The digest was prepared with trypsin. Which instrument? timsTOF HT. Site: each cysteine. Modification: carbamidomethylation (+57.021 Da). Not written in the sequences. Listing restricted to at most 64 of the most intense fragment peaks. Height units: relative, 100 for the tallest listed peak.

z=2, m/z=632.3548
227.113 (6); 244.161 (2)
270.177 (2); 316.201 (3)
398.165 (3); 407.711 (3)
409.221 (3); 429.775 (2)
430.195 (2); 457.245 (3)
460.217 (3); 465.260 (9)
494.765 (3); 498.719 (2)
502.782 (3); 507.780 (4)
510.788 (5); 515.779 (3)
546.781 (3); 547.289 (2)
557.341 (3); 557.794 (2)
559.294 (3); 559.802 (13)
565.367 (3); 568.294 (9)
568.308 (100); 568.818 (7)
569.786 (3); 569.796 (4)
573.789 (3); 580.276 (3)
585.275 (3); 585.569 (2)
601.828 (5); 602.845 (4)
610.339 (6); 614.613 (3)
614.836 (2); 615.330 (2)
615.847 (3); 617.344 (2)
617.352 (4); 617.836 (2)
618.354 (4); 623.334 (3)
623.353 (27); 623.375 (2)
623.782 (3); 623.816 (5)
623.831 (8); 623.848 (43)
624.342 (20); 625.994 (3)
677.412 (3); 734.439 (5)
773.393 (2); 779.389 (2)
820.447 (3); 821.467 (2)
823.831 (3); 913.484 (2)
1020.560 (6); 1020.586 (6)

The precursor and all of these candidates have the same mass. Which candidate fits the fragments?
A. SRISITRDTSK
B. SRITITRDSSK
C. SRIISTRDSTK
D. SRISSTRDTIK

Best fit: A

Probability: 0.99
Annotated peaks:
* 227.113 = b2-NH3
* 465.260 = b8++
* 510.788 = y9++
* 515.779 = b9++
* 557.341 = b5
* 559.294 = b10++
* 623.353 = p-H2O++
* 623.848 = p-NH3++
* 820.447 = y7
* 1020.560 = y9